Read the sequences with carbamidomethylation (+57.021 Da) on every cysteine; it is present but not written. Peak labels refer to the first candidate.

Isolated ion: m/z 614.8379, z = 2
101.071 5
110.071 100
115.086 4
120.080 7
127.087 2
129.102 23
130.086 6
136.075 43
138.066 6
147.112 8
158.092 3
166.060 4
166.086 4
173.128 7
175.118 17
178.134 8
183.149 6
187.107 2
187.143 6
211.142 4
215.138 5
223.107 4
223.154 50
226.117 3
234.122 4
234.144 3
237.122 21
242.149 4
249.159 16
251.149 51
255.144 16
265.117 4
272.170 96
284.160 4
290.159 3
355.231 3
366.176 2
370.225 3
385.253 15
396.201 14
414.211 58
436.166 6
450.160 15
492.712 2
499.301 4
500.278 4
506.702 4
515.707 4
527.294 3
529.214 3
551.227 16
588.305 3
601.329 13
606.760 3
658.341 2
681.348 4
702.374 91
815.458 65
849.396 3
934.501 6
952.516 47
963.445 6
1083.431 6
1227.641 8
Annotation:
- 175.118: y1 +R
- 272.170: y2 +P
- 500.278: y4 +VE
- 601.329: y5 +T
- 702.374: y6 +T
- 815.458: y7 +I
- 952.516: y8 +H
- 414.211: b3 +YLH
- 527.294: b4 +I
- 158.092: y1-NH3
- 255.144: y2-NH3
- 934.501: y8-H2O
- 396.201: b3-H2O
- 249.159: a2
- 499.301: a4
- 187.143: internal-IT-CO
- 215.138: internal-IT
- 223.154: internal-LH-CO
- 251.149: internal-LH
- 110.071: immonium H
- 136.075: immonium Y
Peptide: YLHITTVEPR (confident)
Modifications: none
Calculated monoisotopic mass: 1227.6612 Da
Precursor error: +0.1 ppm
Intensity explained: 74%
Backbone bonds with an ion: 7 of 9
Source protein: Dck1 protein (DASC09_011730, A0AAV5QGG1)
Location: 1610-1619

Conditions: Organism: Saccharomycopsis capsularis. Conditions of this sample: strain: CBS5638; material: cells; time: 3 days (vegetative growth); medium: YPD agar. Protein cleavage by trypsin. These spectra were measured on Q Exactive. These are deconvoluted peaks, so an ion of higher charge, the precursor included, can appear at its 1+ m/z.